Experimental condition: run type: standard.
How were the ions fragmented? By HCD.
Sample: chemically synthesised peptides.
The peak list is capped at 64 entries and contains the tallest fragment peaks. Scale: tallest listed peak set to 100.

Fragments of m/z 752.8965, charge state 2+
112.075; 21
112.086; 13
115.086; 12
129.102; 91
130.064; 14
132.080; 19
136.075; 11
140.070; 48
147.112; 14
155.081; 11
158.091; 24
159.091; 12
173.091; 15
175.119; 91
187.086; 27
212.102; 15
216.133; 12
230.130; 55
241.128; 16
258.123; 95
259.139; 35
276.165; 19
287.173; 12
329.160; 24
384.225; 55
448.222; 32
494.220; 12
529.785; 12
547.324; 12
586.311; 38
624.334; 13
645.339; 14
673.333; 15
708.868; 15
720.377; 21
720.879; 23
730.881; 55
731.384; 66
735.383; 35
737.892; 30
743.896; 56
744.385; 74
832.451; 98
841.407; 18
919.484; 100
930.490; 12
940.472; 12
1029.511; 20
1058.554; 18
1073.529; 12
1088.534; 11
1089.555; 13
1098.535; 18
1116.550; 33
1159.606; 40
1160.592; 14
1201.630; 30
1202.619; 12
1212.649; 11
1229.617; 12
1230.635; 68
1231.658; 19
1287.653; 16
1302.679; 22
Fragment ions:
175.12: y1
276.17: y2
547.32: y5
832.45: y8
919.48: y9
624.33: y12++
258.12: b2
329.16: b3
586.31: b5
673.33: b6
1029.51: b10
1116.55: b11
1229.62: b12
158.09: y1-NH3
259.14: y2-NH3
1058.55: y10-NH3
529.79: y10-NH3++
1159.61: y11-NH3
1230.64: y12-NH3
708.87: y13-NH3++
940.47: b9-H2O
1098.54: b11-H2O
230.13: a2
1201.63: a12
743.90: p-H2O++
744.39: p-NH3++
155.08: AT-H2O internal
173.09: AT internal
112.09: immonium R-NH3
159.09: immonium W
Putative IDs:
* AWATRSPSTASLTR - 99%
Modifications: none | Elemental formula: C64H105N21O21 | Precursor error: -0.6 ppm | Measured neutral mass: 1503.778 Da